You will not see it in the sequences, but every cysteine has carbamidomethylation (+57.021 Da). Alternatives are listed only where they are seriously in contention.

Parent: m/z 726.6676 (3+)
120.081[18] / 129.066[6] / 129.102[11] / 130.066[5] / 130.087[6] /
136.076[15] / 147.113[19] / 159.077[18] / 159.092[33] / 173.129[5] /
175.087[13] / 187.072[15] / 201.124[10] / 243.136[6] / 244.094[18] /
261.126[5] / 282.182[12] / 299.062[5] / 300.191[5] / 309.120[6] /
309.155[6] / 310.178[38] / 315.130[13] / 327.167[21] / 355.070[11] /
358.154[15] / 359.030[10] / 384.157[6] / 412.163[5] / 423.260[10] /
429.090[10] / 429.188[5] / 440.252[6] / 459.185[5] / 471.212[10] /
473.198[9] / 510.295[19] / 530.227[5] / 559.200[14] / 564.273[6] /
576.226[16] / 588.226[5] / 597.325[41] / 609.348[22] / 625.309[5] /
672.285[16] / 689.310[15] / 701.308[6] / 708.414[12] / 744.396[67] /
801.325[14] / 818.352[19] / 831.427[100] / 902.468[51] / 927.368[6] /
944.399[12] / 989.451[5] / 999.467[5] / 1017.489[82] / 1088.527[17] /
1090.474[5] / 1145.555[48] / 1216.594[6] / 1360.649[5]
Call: GNWAM(ox)LEGSAGADASFSSLYK
Certainty: 0.99
Mods: oxidation on M5
Chemical formula: C95H140N24O33S
Calculated mass: 2176.9735 Da
Precursor error: +3.4 ppm
Cleavages seen: 17 of 20
Source protein: tRNA (guanine-N(7)-)-methyltransferase non-catalytic subunit WDR4 (WDR4, P57081)
Position in protein: 342-362
Species: Homo sapiens
Measured neutral mass: 2176.981 Da
Residues the ladder does not order: G1-W3, G8-S9
Interpreted peaks: 120.081 (imm. F) | 129.066 (int. AG) | 129.102 (y1-H2O) | 130.087 (y1-NH3) | 136.076 (imm. Y) | 147.113 (y1) | 159.077 (int. SA) | 159.092 (imm. W) | 173.129 (int. SL-CO) | 187.072 (int. EG) | 201.124 (int. SL) | 243.136 (int. LE) | 244.094 (int. GAD) | 261.126 (int. M(ox)L) | 310.178 (y2) | 315.130 (int. AGAD) | 358.154 (b3) | 412.163 (b4-NH3) | 423.260 (y3) | 429.188 (b4) | 510.295 (y4) | 559.200 (b5-NH3) | 564.273 (y11-H2O²⁺) | 576.226 (b5) | 597.325 (y5) | 625.309 (b6-CH4SO) | 672.285 (b6-NH3) | 689.310 (b6) | 744.396 (y6) | 801.325 (b7-NH3) | 818.352 (b7) | 831.427 (y7) | 902.468 (y8) | 944.399 (b9-H2O) | 999.467 (y9-H2O) | 1017.489 (y9) | 1088.527 (y10) | 1090.474 (b11) | 1145.555 (y11) | 1216.594 (y12) | 1360.649 (y14)

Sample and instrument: Taxon: Homo sapiens. The peptides come from proteins digested with trypsin. Ion dissociation was performed by HCD.